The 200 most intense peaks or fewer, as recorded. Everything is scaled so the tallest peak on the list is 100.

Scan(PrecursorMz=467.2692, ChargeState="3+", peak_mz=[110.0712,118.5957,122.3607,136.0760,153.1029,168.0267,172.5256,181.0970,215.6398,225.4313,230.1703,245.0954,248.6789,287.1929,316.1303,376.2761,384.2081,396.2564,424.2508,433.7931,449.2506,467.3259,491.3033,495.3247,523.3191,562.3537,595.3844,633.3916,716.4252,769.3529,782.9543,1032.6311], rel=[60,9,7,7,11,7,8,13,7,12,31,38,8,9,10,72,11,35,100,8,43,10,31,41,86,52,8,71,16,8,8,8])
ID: (+229.16)-GHVPM(+15.99)AWK(+229.16) (99%)
PTMs: a TMT 6/10/11-plex tag on the N-terminus, oxidation on M5 and a TMT 6/10/11-plex tag on K8
Formula: C59[13C]8H104N14[15N]2O14S
Monoisotopic mass: 1398.7848 Da
Backbone bonds with an ion: 6 of 7
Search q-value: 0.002
Measured neutral mass: 1398.786 Da
Order not fixed by the main ion series: P4-M5
Fragment assignments: 376.2761: y1; 562.3537: y2; 633.3916: y3; 287.1929: b1; 424.2508: b2; 523.3191: b3; 384.2081: b5(2+); 716.4252: y4-CH4SO; 396.2564: a2; 495.3247: a3; 245.0954: int(PM(+15.99)); 316.1303: int(PM(+15.99)A); 110.0712: Imm-H; 230.1703: tag ion

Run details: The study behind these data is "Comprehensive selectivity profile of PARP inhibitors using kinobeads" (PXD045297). The sample comes from Homo sapiens. The sample: material: lysate mix of HEK293, K-562, HepG2 cells and placenta; method: kinobeads pull-down, TMT labelled. The proteins were cleaved with trypsin.